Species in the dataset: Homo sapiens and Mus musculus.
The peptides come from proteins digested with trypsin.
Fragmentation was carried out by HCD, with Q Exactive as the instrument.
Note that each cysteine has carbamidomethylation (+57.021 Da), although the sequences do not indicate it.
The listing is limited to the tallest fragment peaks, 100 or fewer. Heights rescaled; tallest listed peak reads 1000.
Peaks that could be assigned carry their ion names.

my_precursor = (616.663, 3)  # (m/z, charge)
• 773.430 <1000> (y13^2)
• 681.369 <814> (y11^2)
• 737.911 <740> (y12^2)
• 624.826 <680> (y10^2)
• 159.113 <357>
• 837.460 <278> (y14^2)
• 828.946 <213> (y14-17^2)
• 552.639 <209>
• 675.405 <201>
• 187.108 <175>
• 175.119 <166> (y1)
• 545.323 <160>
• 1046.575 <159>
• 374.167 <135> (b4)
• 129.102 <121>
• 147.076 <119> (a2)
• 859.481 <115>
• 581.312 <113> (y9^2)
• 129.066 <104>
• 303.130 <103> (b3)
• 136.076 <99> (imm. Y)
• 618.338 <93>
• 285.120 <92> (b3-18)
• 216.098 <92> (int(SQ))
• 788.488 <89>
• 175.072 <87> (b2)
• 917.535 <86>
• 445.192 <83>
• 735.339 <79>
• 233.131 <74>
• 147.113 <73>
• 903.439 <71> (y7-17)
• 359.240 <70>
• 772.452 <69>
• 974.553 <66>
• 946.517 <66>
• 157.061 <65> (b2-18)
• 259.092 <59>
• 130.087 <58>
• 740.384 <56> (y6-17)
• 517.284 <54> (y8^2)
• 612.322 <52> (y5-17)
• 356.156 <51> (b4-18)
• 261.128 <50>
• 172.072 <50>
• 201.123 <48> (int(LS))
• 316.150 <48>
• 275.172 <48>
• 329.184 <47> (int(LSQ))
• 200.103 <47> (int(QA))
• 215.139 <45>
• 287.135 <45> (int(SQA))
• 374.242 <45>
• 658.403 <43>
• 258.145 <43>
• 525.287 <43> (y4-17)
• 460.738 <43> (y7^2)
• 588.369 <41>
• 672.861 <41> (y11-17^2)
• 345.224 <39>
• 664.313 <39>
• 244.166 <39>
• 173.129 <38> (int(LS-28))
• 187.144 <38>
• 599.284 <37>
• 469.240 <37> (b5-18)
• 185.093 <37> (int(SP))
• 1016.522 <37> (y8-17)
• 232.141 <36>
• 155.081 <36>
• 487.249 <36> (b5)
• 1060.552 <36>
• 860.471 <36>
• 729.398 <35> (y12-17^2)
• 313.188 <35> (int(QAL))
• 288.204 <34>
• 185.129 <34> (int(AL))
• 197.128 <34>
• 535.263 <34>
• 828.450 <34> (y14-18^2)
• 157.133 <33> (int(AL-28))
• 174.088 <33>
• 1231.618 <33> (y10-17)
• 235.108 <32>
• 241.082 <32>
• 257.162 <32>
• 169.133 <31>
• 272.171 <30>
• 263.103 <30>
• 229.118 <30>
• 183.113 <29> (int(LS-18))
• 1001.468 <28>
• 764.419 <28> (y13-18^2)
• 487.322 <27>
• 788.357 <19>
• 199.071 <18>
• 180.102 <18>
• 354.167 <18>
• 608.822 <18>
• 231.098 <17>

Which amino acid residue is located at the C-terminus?
Arginine (R)

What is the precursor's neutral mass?
1846.967 Da [(m/z − 1.00728) × 3].

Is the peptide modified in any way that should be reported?
No.

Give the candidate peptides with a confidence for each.
SSQALLSQLYQSPNRR - very strong, 99%
Another precursor seems to contribute: GNNSSNIWALR, 2+, precursor 616.31. Ions: b2 172.072, y2 288.204, y3 359.240, y4 545.323, y5 658.403, y6 772.452, y7 859.481, y8 946.517, y9 1060.552